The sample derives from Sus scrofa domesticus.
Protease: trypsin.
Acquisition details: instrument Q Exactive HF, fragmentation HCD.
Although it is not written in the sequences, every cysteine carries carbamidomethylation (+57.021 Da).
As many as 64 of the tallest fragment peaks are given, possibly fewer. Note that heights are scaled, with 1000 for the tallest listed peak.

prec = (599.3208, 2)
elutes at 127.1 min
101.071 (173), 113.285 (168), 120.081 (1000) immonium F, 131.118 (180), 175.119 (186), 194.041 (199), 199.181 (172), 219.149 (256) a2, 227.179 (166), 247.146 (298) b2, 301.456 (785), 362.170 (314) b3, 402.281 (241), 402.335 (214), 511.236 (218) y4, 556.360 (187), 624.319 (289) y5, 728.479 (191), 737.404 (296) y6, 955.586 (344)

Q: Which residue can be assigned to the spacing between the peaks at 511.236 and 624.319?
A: The spacing comes out at 113.083. That corresponds to leucine or isoleucine (L/I), residue mass 113.084.

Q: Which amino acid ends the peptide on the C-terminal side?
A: Lysine, i.e. K.

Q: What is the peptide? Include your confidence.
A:
* VFDVIIGCFK (prob. 0.99)

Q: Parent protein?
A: Histidine--tRNA ligase, cytoplasmic (HARS1, A0A8D1BH34), residues 76 to 85 (not unique: other genes encoding it, 7).

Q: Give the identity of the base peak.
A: m/z 120.081: immonium F, the immonium ion of phenylalanine.